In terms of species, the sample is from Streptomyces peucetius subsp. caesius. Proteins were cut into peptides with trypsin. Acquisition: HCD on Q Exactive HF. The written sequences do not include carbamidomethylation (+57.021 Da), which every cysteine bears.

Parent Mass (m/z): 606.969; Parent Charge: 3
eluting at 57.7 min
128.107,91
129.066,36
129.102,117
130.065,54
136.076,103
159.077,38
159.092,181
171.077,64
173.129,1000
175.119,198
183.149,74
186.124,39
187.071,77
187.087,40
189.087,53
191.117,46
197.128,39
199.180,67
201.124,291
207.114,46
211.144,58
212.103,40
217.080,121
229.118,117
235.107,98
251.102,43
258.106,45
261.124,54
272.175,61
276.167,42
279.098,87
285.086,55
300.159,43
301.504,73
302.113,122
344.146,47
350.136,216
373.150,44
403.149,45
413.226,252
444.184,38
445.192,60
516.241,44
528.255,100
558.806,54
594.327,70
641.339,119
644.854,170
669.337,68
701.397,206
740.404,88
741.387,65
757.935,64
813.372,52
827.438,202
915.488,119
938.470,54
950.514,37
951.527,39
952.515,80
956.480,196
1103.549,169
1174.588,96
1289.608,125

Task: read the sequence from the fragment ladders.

From precursor m/z 606.969 and charge 3+, the neutral mass comes to 1817.885 Da.

The y series is read from the C-terminus and starts from water plus a proton (19.018):
y1 175.119: +156.101 = R
y2 276.167: +101.048 = T
y3 413.226: +137.059 = H
y4 528.255: +115.029 = D
y5 641.339: +113.084 = L/I
y6 740.404: +99.065 = V
y7 827.438: +87.034 = S
y8 956.480: +129.042 = E
y9 1103.549: +147.069 = F
y10 1174.588: +71.039 = A
y11 1289.608: +115.020 = D
Delta mass, final y ion to intact peptide (MH+): 529.28 = a gap, left open

Combined: {529.28}DAFESVLDHTR. These steps give only the mass of each gap. L stands for leucine or isoleucine, which have the same mass.

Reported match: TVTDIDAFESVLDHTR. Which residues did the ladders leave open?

TVTDI accounts for the 529.28 gap (calc. 529.275).
Total: 1817.880 Da calculated, 1817.885 Da from the precursor.

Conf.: confident
Peak assignments:
mz,ion
159.077,DA-CO internal
173.129,a2
175.119,y1
187.071,DA internal
189.087,TD-CO internal
201.124,b2
207.114,y3^2
217.080,TD internal
229.118,DI internal
276.167,y2
344.146,DID internal
413.226,y3
445.192,TDID internal
528.255,y4
641.339,y5
740.404,y6
827.438,y7
938.470,y8-H2O
956.480,y8
1103.549,y9
1174.588,y10
1289.608,y11